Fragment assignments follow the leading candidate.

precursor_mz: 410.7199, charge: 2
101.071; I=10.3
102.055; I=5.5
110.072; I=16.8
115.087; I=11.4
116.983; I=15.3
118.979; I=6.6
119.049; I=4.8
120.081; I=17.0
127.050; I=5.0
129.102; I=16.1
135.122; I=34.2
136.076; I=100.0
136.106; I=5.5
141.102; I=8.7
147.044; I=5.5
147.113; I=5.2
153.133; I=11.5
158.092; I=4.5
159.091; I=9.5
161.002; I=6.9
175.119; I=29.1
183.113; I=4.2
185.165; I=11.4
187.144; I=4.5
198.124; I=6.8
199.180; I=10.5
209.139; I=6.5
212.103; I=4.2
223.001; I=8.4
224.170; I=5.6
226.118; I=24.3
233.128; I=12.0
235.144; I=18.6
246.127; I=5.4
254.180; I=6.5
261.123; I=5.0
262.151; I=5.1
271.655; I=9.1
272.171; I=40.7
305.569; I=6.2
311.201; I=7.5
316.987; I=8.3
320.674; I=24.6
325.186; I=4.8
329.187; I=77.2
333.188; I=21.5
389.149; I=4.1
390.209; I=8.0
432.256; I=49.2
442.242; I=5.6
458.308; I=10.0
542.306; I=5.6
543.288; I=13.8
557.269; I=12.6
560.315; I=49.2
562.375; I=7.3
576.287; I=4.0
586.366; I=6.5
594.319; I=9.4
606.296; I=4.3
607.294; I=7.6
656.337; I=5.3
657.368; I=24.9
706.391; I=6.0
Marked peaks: 175.12 is y1; 262.15 is y2; 333.19 is y3; 432.26 is y4; 560.32 is y5; 657.37 is y6; 329.19 is y6++; 261.12 is b2; 158.09 is y1-NH3; 542.31 is y5-H2O; 543.29 is y5-NH3; 271.66 is y5-H2O++; 320.67 is y6-NH3++; 233.13 is a2; 198.12 is int PQ-CO; 226.12 is int PQ; 325.19 is int PQV; 101.07 is Imm-Q; 136.08 is Imm-Y
Sequence: YPQVASR
Confidence in the match: 0.99
PTMs: none
Elemental formula: C36H57N11O11
Monoisotopic mass: 819.4239 Da
Error: +1.6 ppm
Share of listed intensity explained: 53%
Backbone bonds with an ion: 6 of 6
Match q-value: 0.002
Protein: Matrix extracellular phosphoglycoprotein (Mepe, Q8K4L6)
Species: Mus musculus
Neutral mass: 819.425 Da
Peptide ends: one end was not made by the enzyme

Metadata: The sample is from Mus musculus. Recorded for this sample: treatment: pulsed SILAC heavy lysine diet. Proteins were cut into peptides with trypsin. The method of fragmentation was HCD.